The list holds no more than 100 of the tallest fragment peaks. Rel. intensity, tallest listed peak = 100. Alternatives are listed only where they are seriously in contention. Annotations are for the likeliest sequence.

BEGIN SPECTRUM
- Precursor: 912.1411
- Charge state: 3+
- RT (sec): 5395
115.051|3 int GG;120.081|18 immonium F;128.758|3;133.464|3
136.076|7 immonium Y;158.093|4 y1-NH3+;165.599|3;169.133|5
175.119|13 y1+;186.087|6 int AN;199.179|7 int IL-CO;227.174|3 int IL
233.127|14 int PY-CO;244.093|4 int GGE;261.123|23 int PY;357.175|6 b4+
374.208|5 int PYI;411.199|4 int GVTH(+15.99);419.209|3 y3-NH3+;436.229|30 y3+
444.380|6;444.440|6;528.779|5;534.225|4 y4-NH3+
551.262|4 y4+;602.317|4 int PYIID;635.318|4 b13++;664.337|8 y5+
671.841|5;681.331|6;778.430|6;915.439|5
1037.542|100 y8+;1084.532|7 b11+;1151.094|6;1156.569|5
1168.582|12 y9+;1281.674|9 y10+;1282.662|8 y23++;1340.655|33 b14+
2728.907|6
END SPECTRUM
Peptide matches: {"IGGEFGVTH(+15.99)GLANAILMPYIIDFNR": "99%"}
Chemical formula: C125H192N32O35S
Theoretical neutral mass: 2733.3949 Da
Share of listed intensity explained: 83%
Bond coverage: 12 of 24

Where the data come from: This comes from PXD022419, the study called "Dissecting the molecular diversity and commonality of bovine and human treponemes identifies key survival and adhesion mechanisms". Recorded for this sample: material: cell pellet. Peptides were produced with trypsin as the protease. Instrument: Q Exactive.